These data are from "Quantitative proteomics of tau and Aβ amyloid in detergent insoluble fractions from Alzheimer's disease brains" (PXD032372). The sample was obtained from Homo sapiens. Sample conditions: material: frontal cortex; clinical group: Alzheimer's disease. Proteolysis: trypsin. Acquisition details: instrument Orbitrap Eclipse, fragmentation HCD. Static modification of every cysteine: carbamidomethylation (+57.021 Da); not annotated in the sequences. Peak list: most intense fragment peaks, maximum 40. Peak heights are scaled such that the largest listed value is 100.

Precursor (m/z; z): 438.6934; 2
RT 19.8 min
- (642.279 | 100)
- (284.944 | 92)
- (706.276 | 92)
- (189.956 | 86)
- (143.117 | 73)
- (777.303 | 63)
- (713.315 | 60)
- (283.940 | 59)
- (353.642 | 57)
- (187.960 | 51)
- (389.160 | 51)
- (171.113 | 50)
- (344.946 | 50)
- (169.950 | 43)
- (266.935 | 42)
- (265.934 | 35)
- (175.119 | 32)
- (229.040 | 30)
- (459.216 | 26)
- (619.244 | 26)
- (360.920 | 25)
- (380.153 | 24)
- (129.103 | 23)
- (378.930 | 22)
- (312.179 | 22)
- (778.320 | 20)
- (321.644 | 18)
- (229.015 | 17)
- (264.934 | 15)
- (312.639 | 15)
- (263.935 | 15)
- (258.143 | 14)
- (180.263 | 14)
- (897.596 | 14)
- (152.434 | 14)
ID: VASCM[Oxidation]HR
Est. probability: 0.99
Elemental formula: C33H57N13O11S2
Calculated mass: 875.3742 Da
Intensity explained: 46%
Bonds covered: 6 of 6
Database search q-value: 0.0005
Source protein: Calcium/calmodulin-dependent protein kinase type II subunit alpha (CAMK2A, Q9UQM7)
Taxon: Homo sapiens
Specificity: one end was not made by the enzyme
Annotated peaks:
- (642.279 | 100) y5-CH4SO
- (284.944 | 92) unknown
- (706.276 | 92) y5
- (189.956 | 86) unknown
- (143.117 | 73) a2
- (777.303 | 63) unknown
- (713.315 | 60) y6-CH4SO
- (283.940 | 59) unknown
- (353.642 | 57) y5++
- (187.960 | 51) unknown
- (389.160 | 51) y6++
- (171.113 | 50) b2
- (344.946 | 50) unknown
- (169.950 | 43) unknown
- (266.935 | 42) unknown
- (265.934 | 35) unknown
- (175.119 | 32) y1
- (229.040 | 30) unknown
- (459.216 | 26) y3
- (619.244 | 26) y4
- (360.920 | 25) unknown
- (380.153 | 24) y6-H2O++
- (129.103 | 23) unknown
- (378.930 | 22) unknown
- (312.179 | 22) y2
- (778.320 | 20) unknown
- (321.644 | 18) y5-CH4SO++
- (229.015 | 17) unknown
- (264.934 | 15) unknown
- (312.639 | 15) unknown
- (263.935 | 15) unknown
- (258.143 | 14) b3
- (180.263 | 14) unknown
- (897.596 | 14) unknown
- (152.434 | 14) unknown